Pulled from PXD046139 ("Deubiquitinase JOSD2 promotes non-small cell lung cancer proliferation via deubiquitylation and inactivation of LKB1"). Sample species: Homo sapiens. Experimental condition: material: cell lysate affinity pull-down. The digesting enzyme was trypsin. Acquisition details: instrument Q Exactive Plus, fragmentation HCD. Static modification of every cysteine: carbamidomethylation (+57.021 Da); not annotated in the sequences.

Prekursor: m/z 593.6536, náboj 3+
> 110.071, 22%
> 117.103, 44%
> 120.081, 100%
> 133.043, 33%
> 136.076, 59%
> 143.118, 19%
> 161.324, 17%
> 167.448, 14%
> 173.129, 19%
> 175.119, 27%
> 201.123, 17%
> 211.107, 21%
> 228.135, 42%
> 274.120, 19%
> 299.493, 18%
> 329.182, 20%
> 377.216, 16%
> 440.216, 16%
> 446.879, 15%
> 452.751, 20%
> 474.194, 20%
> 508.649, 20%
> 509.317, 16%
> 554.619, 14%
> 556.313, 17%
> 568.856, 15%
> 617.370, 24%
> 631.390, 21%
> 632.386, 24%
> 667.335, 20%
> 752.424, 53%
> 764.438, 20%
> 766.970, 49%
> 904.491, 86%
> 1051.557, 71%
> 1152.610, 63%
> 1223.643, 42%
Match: VQSLQATFGT(-18.01)FESILR (confidence 0.85)
Modified residues: dehydration on T10
Chemical formula: C81H127N21O24
Matched intensity: 52%
Cleavages seen: 8 of 15
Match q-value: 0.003
Species: Homo sapiens
Interpreted peaks:
> 110.071, 22% none
> 117.103, 44% none
> 120.081, 100% immonium F
> 133.043, 33% none
> 136.076, 59% none
> 143.118, 19% none
> 161.324, 17% none
> 167.448, 14% none
> 173.129, 19% internal SL-CO
> 175.119, 27% y1
> 201.123, 17% internal SL
> 211.107, 21% b2-NH3
> 228.135, 42% b2
> 274.120, 19% none
> 299.493, 18% none
> 329.182, 20% internal QSL
> 377.216, 16% none
> 440.216, 16% none
> 446.879, 15% none
> 452.751, 20% y8++
> 474.194, 20% none
> 508.649, 20% none
> 509.317, 16% none
> 554.619, 14% none
> 556.313, 17% b5
> 568.856, 15% none
> 617.370, 24% y5
> 631.390, 21% none
> 632.386, 24% none
> 667.335, 20% none
> 752.424, 53% none
> 764.438, 20% y6
> 766.970, 49% none
> 904.491, 86% y8
> 1051.557, 71% y9
> 1152.610, 63% y10
> 1223.643, 42% y11